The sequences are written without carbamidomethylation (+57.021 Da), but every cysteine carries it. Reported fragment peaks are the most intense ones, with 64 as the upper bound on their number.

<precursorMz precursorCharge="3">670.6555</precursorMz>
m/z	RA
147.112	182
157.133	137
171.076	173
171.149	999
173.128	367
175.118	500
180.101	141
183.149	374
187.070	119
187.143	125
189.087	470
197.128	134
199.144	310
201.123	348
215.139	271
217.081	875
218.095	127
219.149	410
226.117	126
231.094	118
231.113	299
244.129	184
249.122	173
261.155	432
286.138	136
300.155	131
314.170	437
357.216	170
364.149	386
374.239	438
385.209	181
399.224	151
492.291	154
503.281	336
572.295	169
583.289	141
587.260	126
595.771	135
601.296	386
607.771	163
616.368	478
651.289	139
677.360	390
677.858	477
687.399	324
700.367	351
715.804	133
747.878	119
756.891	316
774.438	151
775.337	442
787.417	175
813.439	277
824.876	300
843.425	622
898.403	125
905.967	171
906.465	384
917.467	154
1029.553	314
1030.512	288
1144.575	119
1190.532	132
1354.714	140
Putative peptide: EFDKVVEDCNSALELNK, probability 0.90
Chemical formula: C85H136N22O32S
Bond coverage: 7 of 16
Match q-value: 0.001
Source protein: Uncharacterized protein (TRIADDRAFT_24576, B3RTK8)
Precursor neutral mass: 2008.945 Da
Residues the ladder does not order: E1-N10
Interpreted peaks:
- 147.112: y1
- 244.129: y2-NH3
- 249.122: a2
- 261.155: y2
- 314.170: int(ALE)
- 357.216: y3-NH3
- 364.149: a3
- 374.239: y3
- 503.281: y4
- 601.296: b5-H2O
- 616.368: y5
- 687.399: y6
- 700.367: b6-H2O
- 774.438: y7

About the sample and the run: Biological source: Trichoplax sp. H2. Sample details: material: whole animals. The protein sample was treated with trypsin for digestion. Tandem mass spectra were obtained on Q Exactive by means of HCD fragmentation.